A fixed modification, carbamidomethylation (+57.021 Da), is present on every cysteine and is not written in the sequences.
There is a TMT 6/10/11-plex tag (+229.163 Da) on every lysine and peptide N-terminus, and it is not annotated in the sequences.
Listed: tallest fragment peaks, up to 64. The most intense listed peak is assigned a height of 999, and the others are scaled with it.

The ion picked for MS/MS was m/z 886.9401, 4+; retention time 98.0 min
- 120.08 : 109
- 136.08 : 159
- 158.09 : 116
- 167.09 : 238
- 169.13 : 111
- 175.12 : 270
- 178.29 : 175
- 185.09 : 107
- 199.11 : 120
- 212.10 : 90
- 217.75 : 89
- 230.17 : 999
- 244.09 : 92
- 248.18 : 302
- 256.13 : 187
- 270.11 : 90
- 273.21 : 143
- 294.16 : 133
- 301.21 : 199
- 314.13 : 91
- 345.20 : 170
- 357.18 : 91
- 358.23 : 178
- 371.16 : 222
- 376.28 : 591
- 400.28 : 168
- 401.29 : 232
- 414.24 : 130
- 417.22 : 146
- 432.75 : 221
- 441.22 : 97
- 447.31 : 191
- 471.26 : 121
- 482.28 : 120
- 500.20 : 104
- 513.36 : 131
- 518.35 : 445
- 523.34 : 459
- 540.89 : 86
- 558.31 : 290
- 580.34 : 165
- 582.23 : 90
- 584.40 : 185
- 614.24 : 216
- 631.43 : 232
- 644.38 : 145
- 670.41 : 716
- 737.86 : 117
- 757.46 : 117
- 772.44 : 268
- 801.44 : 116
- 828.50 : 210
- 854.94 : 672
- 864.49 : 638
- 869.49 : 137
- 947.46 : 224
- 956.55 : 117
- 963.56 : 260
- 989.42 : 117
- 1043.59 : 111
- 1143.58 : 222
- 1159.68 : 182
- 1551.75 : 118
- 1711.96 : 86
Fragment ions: 175.12 is y1; 401.29 is y3; 644.38 is y5; 757.46 is y6; 828.50 is y7; 956.55 is y8; 1043.59 is y9; 301.21 is b1; 400.28 is b2; 513.36 is b3; 584.40 is b4; 158.09 is y1-NH3; 869.49 is b7-CH4SO; 273.21 is a1; 230.17 is whole tag
Plausible peptides:
1. AVLASM[Oxidation]DNENM[Oxidation]HTPDIGGQGTTSQAIQDIIR (strong)
Modifications: oxidation on M6 and oxidation on M11; Backbone bonds with an ion: 11 of 30; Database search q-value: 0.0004; Protein: Isocitrate dehydrogenase [NAD] subunit gamma 1, mitochondrial (Idh3g, P70404); Organism: Mus musculus

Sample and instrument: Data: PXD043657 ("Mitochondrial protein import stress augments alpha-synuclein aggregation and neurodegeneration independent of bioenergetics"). Species: Mus musculus. Sample conditions: material: spinal cord, Triton X-100 insoluble fraction; extract: 0.5% Triton X-100 insoluble fraction. The protein sample was treated with trypsin for digestion. The experiment used Orbitrap Fusion Lumos as its mass spectrometer.